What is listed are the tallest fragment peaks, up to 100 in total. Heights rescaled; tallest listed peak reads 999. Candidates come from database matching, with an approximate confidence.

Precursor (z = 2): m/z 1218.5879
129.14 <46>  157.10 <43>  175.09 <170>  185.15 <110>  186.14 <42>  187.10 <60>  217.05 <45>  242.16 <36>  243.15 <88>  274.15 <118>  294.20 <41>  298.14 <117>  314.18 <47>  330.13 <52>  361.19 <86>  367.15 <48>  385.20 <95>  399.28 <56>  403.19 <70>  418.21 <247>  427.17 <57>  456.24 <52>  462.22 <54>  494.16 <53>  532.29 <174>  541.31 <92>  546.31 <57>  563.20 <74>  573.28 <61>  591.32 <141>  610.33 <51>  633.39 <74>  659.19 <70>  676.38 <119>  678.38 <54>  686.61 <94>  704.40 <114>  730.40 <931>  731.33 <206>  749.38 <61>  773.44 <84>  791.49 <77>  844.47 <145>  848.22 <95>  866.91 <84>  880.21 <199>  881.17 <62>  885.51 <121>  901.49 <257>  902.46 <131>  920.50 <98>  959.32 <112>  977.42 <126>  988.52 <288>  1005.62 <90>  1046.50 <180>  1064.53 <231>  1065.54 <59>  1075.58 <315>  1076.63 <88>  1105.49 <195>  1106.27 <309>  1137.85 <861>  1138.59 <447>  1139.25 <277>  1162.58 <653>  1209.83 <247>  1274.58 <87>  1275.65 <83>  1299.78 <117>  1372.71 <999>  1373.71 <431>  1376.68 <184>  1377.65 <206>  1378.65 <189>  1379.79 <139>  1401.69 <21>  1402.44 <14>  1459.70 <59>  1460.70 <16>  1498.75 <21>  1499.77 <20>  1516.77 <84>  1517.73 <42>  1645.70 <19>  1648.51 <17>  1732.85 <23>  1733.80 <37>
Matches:
1. LALEGGYSEGSPLSSSGNPTNGSVR - 99%
Modifications: none; Monoisotopic mass: 2435.1565 Da; Precursor mass error: +2.0 ppm; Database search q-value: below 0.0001; Protein's organism: Mus musculus; Precursor neutral mass: 2435.161 Da
Marked peaks:
1372.71,y14
730.40,y7
1162.58,y12
1373.71,y14 13C
1075.58,y11
988.52,y10
901.49,y9
418.21,y4
1209.83,parent-H2O²⁺
1064.53,b11
731.33,y7 13C
1046.50,b11-H2O
532.29,y5
175.09,y1
844.47,y8
977.42,b10
676.38,a7
274.15,y2
298.14,b3
704.40,b7
185.15,b2
920.50,b9
541.31,b6
1005.62,y21²⁺
1076.63,y11 13C
1274.58,b13
361.19,y3
773.44,b8-H2O
866.91,y18²⁺
1516.77,y16
1275.65,y13
791.49,b8
633.39,y6
1065.54,b11 13C
1459.70,y15
427.17,b4
399.28,a4
456.24,a5
1732.85,y18
1498.75,y16-H2O
1460.70,y15 13C

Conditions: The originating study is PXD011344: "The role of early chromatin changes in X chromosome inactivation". Sampled organism(s): Mus musculus. Sample conditions: strain: TX1072 female embryonic stem cell line or derived clone; material: embryonic stem cell nuclear extract; extract: anti-FLAG immunoprecipitation, on-bead digest. Peptides were generated by digestion with trypsin. Which instrument and fragmentation? Orbitrap Fusion and HCD. Fragment masses are of low resolution, good to about 0.5 m/z.